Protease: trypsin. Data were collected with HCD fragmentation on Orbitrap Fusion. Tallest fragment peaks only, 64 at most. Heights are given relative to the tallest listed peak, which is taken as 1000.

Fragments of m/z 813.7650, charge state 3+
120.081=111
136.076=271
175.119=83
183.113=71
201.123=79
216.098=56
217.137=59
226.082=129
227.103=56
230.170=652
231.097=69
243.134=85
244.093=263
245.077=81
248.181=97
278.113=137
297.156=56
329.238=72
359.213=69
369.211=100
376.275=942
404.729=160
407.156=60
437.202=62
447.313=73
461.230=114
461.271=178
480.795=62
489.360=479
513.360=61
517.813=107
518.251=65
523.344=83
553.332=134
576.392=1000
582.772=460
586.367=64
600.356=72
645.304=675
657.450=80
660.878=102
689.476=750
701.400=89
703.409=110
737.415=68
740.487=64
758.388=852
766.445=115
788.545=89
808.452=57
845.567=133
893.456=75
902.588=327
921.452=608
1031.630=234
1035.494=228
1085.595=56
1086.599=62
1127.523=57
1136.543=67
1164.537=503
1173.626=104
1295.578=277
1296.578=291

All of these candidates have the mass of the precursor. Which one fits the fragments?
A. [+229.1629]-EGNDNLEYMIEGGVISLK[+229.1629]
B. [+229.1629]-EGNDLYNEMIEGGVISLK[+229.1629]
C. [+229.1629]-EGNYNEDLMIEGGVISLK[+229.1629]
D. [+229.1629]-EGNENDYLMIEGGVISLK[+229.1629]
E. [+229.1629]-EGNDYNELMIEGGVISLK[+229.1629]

The peptide is [+229.1629]-EGNDLYNEMIEGGVISLK[+229.1629] (B).

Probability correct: 99%
Assigned peaks: y1 +K[+229.1629] 376.275, y2 +L 489.360, y3 +S 576.392, y4 +I 689.476, y5 +V 788.545, y6 +G 845.567, y7 +G 902.588, y8 +E 1031.630, b1 +[+229.1629]-E 359.213, b4 +GND 645.304, b5 +L 758.388, b6 +Y 921.452, b7 +N 1035.494, b8 +E 1164.537, b9 +M 1295.578, a6 893.456, a8 1136.543, int(IS-H2O) 183.113, int(IS) 201.123, int(NE-CO) 216.098, int(NE-H2O) 226.082, int(IE) 243.134, int(NE) 244.093, int(YN) 278.113, int(YNE) 407.156, imm. Y 136.076, intact tag 230.170, b9 13C 1296.578